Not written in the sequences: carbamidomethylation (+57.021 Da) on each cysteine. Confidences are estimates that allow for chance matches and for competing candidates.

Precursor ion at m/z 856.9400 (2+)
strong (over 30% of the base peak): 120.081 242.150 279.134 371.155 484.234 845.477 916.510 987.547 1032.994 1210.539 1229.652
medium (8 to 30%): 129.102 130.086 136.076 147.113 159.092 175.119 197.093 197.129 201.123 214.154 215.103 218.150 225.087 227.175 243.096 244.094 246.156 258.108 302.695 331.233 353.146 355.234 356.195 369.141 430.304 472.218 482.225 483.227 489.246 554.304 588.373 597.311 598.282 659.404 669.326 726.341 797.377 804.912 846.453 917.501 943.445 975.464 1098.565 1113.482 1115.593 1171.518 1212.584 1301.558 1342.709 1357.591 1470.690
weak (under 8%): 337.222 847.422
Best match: [Acetyl]-AEQINQAAGEASAVLAK [0.99]
Mods: acetylation on the N-terminus
Formula: C72H121N21O27
Theoretical neutral mass: 1711.8741 Da
Mass error: -5.0 ppm
Explained intensity: 56%
Backbone bonds with an ion: 13 of 16
Source protein: Stomatin-like protein 2, mitochondrial (STOML2, Q9UJZ1)
Residues: 234-250
Protein's organism: Homo sapiens
Annotated peaks: 129.102 is y1-H2O; 130.086 is y1-NH3; 147.113 is y1; 201.123 is y2-NH3; 214.154 is internal-QI-CO; 215.103 is a2; 218.150 is y2; 225.087 is b2-H2O; 242.150 is internal-QI; 243.096 is b2; 258.108 is internal-EQ; 331.233 is y3; 353.146 is b3-H2O; 355.234 is internal-AVLA; 356.195 is internal-QIN; 371.155 is b3; 430.304 is y4; 484.234 is b4; 588.373 is y6; 598.282 is b5; 659.404 is y7; 726.341 is b6; 797.377 is b7; 845.477 is y9; 916.510 is y10; 987.547 is y11; 1098.565 is y12-NH3; 1115.593 is y12; 1229.652 is y13; 1342.709 is y14

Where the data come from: The sample originates from Homo sapiens. The sample: strain: OVISE; material: cultured cells; genotype: ARID1A mutant with tet-inducible wild-type ARID1A; treatment: vehicle (DMSO); time: 96 h; medium: RPMI 1640 with 10% fetal calf serum. Digestion protease: trypsin. Fragmented by HCD.